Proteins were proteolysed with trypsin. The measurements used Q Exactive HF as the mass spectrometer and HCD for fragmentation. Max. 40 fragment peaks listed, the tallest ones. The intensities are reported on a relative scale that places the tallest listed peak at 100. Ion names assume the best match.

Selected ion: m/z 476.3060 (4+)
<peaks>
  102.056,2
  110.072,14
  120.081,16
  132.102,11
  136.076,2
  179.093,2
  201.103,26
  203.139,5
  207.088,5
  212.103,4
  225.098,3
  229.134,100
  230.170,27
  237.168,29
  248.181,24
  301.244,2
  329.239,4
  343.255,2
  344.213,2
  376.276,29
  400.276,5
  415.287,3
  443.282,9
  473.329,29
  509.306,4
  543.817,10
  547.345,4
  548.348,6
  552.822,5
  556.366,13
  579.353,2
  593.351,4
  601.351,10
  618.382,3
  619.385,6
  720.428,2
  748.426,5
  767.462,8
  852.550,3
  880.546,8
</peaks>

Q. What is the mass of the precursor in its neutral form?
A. Subtract 1.00728 from the m/z and multiply the result by 4: 1901.195 Da.

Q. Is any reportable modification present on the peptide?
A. Yes, a TMT 6/10/11-plex tag on the N-terminus and a TMT 6/10/11-plex tag on K14.

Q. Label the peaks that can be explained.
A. 376.276 is y1, 473.329 is y2, 237.168 is y2^2, 344.213 is b2, 443.282 is b3, 556.366 is b4, 767.462 is b6, 880.546 is b7, 509.306 is b8^2, 552.822 is b9^2, 543.817 is b9-18^2, 593.351 is b10-18^2, 415.287 is a3, 852.550 is a7, 110.072 is imm H, 230.170 is cleaved tag

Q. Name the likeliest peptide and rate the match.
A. [+229.1629]-GGVLPNIHSVLLPK[+229.1629] (prob. 0.99)